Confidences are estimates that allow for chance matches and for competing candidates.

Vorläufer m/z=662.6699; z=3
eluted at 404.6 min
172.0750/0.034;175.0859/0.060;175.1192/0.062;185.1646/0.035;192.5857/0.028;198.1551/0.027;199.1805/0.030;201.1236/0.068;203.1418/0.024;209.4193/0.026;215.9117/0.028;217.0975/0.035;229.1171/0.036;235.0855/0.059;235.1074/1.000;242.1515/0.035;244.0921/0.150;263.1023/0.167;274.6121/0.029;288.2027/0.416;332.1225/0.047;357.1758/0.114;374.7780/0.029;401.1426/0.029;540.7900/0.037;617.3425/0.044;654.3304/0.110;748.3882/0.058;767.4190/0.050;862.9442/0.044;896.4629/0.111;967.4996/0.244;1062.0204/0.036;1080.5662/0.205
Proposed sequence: DFSSLDQLIAEIHNDIR
Assignment confidence: 0.99
Mods: none; Molecular formula: C86H136N24O30; Cleavages seen: 8 of 16; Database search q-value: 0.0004; Order taken from the database: D1-F2, S3-L8, H13-D15
Fragment matches:
y1 175.1192
internal SL 201.1236
internal LD 229.1171
a2 235.1074
internal QL 242.1515
internal DQ 244.0921
b2 263.1023
y2 288.2027
b3-H2O 332.1225
internal LDQ 357.1758
y9^2 540.7900
y5 654.3304
y6 767.4190
y7 896.4629
y8 967.4996
y9 1080.5662

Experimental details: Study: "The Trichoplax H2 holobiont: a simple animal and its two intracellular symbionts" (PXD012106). Sample organism: Trichoplax sp. H2. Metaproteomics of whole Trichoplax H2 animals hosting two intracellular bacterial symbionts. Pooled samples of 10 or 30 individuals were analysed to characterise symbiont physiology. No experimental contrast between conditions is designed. Recorded for this sample: material: whole animals. The protease here was trypsin. Which instrument and fragmentation? Q Exactive and HCD.